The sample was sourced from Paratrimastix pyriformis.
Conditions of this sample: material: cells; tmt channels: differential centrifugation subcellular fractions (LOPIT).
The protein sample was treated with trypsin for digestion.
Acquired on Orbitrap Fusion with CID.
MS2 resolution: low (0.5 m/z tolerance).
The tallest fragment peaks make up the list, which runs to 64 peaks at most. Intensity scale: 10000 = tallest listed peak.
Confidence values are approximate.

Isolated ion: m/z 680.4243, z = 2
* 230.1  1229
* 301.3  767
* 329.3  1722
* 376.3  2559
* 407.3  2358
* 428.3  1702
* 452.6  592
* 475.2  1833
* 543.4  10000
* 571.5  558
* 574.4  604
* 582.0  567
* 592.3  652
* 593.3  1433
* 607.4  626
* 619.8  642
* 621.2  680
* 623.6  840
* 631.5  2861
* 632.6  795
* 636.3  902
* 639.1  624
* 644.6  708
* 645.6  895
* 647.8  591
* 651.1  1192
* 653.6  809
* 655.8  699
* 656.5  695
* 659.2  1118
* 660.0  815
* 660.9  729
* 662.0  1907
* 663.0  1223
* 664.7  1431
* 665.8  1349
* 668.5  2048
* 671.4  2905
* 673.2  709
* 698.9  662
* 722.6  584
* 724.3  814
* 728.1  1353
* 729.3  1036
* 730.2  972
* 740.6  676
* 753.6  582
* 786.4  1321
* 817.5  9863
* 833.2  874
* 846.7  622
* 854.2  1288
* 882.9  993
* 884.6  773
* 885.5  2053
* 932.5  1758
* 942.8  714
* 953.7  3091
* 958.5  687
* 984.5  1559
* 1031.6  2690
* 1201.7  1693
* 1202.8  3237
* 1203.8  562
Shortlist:
1) [+229.1629]-VVDWGVVK[+229.1629] (confident, 99%)
Modified residues: a TMT 6/10/11-plex tag on the N-terminus and a TMT 6/10/11-plex tag on K8 | Elemental formula: C59[13C]8H108N12[15N]2O15 | Precursor mass error: +0.9 ppm | Share of listed intensity explained: 47% | Bonds covered: 7 of 7 | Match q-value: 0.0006 | Organism: Paratrimastix pyriformis | Observed mass: 1358.834 Da | Order not fixed by the main ion series: none
Explained peaks: 301.3 is a1 | 329.3 is b1 | 376.3 is y1 | 428.3 is b2 | 475.2 is y2 | 543.4 is b3 | 574.4 is y3 | 631.5 is y4 | 632.6 is y4 13C | 671.4 is precursor-18^2 | 786.4 is b5 | 817.5 is y5 | 885.5 is b6 | 932.5 is y6 | 984.5 is b7 | 1031.6 is y7